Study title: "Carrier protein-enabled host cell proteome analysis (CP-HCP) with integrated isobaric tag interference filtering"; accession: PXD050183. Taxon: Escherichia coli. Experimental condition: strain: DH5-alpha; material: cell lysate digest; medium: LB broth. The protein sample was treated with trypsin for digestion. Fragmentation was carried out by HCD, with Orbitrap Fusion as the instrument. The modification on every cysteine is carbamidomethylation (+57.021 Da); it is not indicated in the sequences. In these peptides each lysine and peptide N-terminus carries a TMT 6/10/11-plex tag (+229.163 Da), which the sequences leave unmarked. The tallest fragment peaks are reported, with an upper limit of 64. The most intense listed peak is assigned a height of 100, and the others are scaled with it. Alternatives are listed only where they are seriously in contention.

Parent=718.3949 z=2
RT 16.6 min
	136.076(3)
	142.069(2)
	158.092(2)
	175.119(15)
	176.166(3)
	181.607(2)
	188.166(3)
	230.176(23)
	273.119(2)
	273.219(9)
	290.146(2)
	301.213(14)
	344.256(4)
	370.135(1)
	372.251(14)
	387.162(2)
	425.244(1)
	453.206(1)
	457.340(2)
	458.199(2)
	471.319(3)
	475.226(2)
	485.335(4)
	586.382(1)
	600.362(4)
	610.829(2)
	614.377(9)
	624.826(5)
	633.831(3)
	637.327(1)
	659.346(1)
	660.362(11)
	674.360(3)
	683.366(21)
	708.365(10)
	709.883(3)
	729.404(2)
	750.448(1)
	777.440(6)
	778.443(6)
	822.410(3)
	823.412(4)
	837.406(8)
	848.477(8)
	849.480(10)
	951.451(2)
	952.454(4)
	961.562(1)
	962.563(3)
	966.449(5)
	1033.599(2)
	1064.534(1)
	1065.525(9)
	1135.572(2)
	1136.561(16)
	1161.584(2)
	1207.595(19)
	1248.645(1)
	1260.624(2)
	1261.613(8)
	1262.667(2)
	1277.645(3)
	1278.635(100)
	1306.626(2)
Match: AAIEYAIANDR, probability 99%
Modified residues: only the fixed ones
Elemental formula: C60[13C]4H103N16[15N]O20
Calculated monoisotopic mass: 1434.7670 Da
Bonds covered: 9 of 10
Protein match: Isocitrate dehydrogenase [NADP] (icd, P08200)
Order not fixed by the main ion series: A8-N9
Ions assigned: imm Y = 136.08, y1-NH3 = 158.09, y1 = 175.12, y2-NH3 = 273.12, y2 = 290.15, y3-NH3 = 387.16, a3 = 457.34, y4-NH3 = 458.20, y4 = 475.23, b3 = 485.34, b4 = 614.38, y6 = 659.35, precursor-NH3 2+ = 709.88, b5 = 777.44, y7 = 822.41, b6 = 848.48, y8 = 951.45, b7 = 961.56, y9 = 1064.53, y10 = 1135.57